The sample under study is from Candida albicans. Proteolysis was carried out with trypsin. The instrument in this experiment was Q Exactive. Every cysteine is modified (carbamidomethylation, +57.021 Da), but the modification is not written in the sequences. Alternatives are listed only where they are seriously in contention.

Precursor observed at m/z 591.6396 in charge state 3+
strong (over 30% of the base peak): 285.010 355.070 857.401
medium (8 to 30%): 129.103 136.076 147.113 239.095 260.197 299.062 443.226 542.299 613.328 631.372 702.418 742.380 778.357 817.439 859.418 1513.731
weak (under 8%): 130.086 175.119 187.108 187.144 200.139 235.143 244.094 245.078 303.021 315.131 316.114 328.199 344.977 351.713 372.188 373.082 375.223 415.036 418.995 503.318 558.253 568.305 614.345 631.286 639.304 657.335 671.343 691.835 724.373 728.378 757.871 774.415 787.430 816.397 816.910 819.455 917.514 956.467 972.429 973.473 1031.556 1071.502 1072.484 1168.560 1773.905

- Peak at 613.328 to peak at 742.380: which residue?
  Observed 129.052, residue mass 129.043, matched to glutamate (E).

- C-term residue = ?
  K, that is, lysine.

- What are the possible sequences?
  1. KAQDVAEDVDAGAKDIK (prob. 0.99)

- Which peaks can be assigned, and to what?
    857.401 b8
  129.103 y1-H2O
  1513.731 b15
  817.439 y8
  260.197 y2
  443.226 b4
  702.418 y7
  631.372 y6
  742.380 b7
  147.113 y1
  542.299 b5
  613.328 b6
  657.335 y13-NH3(2+)
  130.086 y1-NH3
  315.131 internal AQD
  1071.502 b10
  614.345 y6-NH3
  316.114 internal AED
  372.188 internal GAKD
  244.094 internal QD
  1031.556 y10
  245.078 internal ED
  503.318 y4
  956.467 b9
  724.373 b7-H2O
  200.139 b2
  375.223 y3
  328.199 b3
  351.713 y7(2+)